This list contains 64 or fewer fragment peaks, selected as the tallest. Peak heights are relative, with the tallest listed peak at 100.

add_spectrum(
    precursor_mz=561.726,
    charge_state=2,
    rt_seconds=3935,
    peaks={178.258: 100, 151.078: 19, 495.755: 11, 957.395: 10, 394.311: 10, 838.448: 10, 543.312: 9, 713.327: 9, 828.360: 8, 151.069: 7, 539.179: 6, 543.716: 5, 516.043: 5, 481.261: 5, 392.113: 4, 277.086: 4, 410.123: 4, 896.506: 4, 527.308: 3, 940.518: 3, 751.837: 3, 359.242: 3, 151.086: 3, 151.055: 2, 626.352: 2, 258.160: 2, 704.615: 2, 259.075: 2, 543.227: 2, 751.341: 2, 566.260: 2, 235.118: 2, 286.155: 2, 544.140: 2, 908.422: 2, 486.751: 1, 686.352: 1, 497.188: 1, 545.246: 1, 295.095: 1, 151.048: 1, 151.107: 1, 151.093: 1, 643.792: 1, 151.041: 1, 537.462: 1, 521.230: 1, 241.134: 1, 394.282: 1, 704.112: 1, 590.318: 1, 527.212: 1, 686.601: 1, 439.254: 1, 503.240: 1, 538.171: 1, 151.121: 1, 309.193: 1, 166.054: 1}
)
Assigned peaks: 166.054 y(1) +M[+15.9949], 295.095 y(2) +E, 410.123 y(3) +D, 566.260 b(5), 713.327 b(6) +F, 828.360 b(7) +D, 957.395 b(8) +E, 277.086 y(2)-H2O, 392.113 y(3)-H2O, 539.179 y(4)-H2O
Peptide: FPASYFDEM[+15.9949] (secure)
Modified residues: oxidation on M9; Calculated monoisotopic mass: 1121.4376 Da; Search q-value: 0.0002; Protein: von Willebrand factor (VWF, P04275); Species: Homo sapiens

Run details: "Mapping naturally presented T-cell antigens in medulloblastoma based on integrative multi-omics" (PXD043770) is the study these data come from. Organism(s): Homo sapiens. Experimental condition: material: brain tumor tissue; clinical group: medulloblastoma; extract: HLA class I immunoprecipitation (W6/32). Sample preparation did not include digestion with a protease. The peptide ions were fragmented by CID; the mass spectrometer was Orbitrap Fusion Lumos.